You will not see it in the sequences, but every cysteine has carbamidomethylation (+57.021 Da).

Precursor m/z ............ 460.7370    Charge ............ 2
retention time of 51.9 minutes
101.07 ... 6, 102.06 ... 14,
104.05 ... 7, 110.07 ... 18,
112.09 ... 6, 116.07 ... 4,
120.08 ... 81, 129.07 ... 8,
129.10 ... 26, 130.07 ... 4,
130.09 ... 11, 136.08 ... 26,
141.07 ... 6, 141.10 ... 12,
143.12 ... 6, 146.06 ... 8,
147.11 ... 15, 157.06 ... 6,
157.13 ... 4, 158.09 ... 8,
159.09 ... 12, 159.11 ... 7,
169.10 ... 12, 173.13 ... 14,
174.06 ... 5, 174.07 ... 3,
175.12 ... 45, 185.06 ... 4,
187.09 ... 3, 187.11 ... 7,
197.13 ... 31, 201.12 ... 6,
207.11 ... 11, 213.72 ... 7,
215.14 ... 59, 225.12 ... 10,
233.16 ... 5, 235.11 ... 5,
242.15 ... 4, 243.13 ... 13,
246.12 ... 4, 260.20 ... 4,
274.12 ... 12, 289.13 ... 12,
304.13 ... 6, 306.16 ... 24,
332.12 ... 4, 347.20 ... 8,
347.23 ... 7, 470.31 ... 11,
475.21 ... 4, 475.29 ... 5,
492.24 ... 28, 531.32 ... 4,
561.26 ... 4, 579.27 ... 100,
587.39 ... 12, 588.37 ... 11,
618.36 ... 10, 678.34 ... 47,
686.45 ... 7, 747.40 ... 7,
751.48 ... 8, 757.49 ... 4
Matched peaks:
mz,ion
102.06,a1
104.05,immonium M
112.09,immonium R-NH3
158.09,y1-NH3
159.09,immonium W
159.11,internal VS-CO
169.10,internal VS-H2O
175.12,y1
187.11,internal VS
215.14,a2
225.12,b2-H2O
243.13,b2
246.12,internal SW-CO
274.12,internal SW
289.13,y2-NH3
306.16,y2
475.21,y3-NH3
492.24,y3
561.26,y4-H2O
579.27,y4
678.34,y5
Top candidate: ELVSWMR (prob. 99%)
Molecular formula: C41H65N11O11S
Matched intensity: 49%
Cleavages seen: 5 of 6
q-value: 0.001
Source protein: TBC1 domain family member 31 (Tbc1d31, Q6NXY1)
Organism: Mus musculus
Measured neutral mass: 919.459 Da
Order not fixed by the main ion series: E1-L2

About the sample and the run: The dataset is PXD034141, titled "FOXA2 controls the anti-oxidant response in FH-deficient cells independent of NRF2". Sample species: Mus musculus. Digest: trypsin. Acquisition details: instrument Q Exactive HF, fragmentation HCD.